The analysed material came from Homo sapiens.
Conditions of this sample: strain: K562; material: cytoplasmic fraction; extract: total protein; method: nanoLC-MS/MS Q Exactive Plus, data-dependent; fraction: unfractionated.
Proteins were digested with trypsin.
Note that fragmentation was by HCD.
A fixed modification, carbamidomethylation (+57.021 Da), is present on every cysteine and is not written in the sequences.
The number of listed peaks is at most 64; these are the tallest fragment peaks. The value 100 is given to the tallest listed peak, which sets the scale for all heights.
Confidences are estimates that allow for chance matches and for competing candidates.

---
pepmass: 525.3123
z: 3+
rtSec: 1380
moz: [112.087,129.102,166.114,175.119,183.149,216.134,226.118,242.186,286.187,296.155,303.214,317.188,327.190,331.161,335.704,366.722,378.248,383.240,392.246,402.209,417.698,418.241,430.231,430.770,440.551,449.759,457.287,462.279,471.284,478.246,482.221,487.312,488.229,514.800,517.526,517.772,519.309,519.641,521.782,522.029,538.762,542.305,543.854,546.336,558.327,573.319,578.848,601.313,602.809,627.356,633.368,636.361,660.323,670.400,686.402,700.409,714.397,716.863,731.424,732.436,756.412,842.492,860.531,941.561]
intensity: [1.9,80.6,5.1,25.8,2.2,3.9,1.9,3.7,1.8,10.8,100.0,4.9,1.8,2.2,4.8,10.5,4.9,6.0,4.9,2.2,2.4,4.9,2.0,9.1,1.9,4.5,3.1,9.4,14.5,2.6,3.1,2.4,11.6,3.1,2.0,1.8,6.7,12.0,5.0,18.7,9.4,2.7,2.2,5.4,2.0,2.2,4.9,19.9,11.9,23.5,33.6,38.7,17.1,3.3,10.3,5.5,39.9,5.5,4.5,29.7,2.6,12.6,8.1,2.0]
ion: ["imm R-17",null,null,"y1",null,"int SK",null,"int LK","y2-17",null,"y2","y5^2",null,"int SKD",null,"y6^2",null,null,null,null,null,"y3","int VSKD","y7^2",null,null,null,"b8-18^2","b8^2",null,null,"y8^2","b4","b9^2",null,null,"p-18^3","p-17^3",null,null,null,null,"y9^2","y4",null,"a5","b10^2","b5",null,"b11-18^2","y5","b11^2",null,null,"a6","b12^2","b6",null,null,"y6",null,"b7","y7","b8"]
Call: RAMELLKVSKDKR, 0.99
Modified residues: none | Chemical formula: C67H124N22O19S | Calculated mass: 1572.9134 Da | Bonds covered: 9 of 12 | Protein match: Large ribosomal subunit protein eL36 (RPL36, Q9Y3U8) | Location: 56-68